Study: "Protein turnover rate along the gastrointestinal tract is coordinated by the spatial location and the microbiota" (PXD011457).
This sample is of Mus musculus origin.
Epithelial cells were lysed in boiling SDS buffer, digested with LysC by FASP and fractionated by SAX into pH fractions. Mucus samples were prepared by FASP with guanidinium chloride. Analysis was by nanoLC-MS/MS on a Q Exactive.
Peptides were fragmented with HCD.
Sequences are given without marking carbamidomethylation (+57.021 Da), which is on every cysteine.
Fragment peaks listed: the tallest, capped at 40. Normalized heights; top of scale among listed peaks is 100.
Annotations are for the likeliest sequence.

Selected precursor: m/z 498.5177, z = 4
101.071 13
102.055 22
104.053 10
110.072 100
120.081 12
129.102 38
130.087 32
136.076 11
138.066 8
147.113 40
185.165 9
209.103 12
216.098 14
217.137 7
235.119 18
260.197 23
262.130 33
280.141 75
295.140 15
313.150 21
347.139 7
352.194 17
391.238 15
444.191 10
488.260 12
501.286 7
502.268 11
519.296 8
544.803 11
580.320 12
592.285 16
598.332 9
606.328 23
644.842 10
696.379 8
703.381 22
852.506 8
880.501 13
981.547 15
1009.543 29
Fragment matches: 147.113 -> y_1 +K | 260.197 -> y_2 +L | 391.238 -> y_3 +M | 519.296 -> y_4 +Q | 606.328 -> y_5 +S | 703.381 -> y_6 +P | 352.194 -> y_6²⁺ | 280.141 -> b_3 +AAH | 592.285 -> b_6 +PTN | 488.260 -> b_9²⁺ +VQR | 544.803 -> b_10²⁺ +L | 580.320 -> b_11²⁺ +A | 644.842 -> b_12²⁺ +E | 129.102 -> y_1-H2O | 130.087 -> y_1-NH3 | 501.286 -> y_4-H2O | 502.268 -> y_4-NH3 | 262.130 -> b_3-H2O | 209.103 -> int AH | 216.098 -> int TN | 235.119 -> int HP | 295.140 -> int PTN-H2O | 313.150 -> int PTN | 347.139 -> int SQM | 444.191 -> int PSQM | 696.379 -> int PTNVQR | 101.071 -> imm(Q) | 102.055 -> imm(E) | 104.053 -> imm(M) | 110.072 -> imm(H)
Putative IDs:
1. AAHPTNVQRLAEPSQMLK (secure)
Mods: none | Molecular formula: C85H143N27O26S | Share of listed intensity explained: 84% | Bonds covered: 11 of 17 | Precursor neutral mass: 1990.042 Da | Peptide ends: one end was not made by the enzyme